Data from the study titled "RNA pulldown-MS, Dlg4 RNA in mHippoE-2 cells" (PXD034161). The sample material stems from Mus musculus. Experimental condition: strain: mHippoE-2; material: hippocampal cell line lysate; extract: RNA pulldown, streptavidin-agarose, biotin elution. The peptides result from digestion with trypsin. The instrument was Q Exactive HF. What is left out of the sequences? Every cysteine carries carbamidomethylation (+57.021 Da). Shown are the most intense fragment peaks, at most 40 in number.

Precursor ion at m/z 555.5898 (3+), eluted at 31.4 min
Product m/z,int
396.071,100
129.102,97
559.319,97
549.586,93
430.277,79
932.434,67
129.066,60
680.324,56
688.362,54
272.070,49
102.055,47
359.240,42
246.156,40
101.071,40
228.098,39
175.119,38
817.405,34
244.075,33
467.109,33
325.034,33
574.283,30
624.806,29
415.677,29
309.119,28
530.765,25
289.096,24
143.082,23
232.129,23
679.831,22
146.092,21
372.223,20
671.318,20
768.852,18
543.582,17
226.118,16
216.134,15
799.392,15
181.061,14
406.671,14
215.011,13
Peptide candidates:
#1 QCQTSKDEEEALAR (0.99)
Error: +0.2 ppm
Explained intensity: 61%
Source protein: CWF19-like protein 1 (Cwf19l1, Q8CI33)
Residues: 509-522
Species: Mus musculus
Measured neutral mass: 1663.748 Da
Stretches of unproven order: none
Assignments: 101.071 (a1+), 102.055 (imm(E)), 175.119 (y1+), 216.134 (internal SK), 246.156 (y2+), 272.070 (b2-NH3+), 289.096 (b2+), 359.240 (y3+), 415.677 (b7-H2O++), 430.277 (y4+), 530.765 (y9++), 549.586 (precursor-H2O+++), 559.319 (y5+), 574.283 (y10++), 624.806 (y11++), 679.831 (y12-H2O++), 680.324 (y12-NH3++), 688.362 (y6+), 768.852 (y13++), 799.392 (y7-H2O+), 817.405 (y7+), 932.434 (y8+)